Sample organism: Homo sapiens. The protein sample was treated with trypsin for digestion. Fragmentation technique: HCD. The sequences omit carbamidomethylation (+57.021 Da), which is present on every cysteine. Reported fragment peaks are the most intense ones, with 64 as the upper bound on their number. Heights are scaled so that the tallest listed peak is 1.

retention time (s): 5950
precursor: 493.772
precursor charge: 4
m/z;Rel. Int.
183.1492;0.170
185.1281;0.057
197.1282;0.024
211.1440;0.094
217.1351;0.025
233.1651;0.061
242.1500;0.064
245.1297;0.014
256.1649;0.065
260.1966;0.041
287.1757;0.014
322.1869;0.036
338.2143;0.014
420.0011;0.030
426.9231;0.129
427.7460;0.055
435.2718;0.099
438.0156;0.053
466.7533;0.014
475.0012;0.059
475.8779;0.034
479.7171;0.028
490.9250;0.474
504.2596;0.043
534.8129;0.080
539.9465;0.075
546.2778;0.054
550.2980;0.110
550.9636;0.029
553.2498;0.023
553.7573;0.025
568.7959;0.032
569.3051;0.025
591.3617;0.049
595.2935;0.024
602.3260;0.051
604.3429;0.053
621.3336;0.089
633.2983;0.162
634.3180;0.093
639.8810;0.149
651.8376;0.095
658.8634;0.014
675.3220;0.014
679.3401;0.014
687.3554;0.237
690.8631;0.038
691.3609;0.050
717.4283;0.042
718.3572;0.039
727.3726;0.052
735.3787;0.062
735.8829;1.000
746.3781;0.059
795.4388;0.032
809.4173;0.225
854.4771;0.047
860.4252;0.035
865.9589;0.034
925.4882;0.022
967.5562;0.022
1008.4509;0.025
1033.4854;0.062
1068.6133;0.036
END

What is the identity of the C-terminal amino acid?
Arginine, R.

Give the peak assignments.
546.2778,y4
675.3220,y5
1033.4854,y9
595.2935,y10^2+
651.8376,y11^2+
687.3554,y12^2+
735.8829,y13^2+
490.9250,y13^3+
809.4173,y14^2+
539.9465,y14^3+
865.9589,y15^2+
242.1500,b3
727.3726,y13-NH3^2+
185.1281,int. AL
217.1351,int. FP-CO
245.1297,int. FP
256.1649,int. AAL

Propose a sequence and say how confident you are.
VAALFPALRPGGFQ[+0.9840]AHYR
Estimated probability: 99%

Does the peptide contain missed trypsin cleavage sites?
Missed sites: 0.

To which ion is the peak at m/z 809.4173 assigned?
It is y14^2+ at m/z 809.4173: the last 14 residues (FPALRPGGFQAHYR), charge 2+.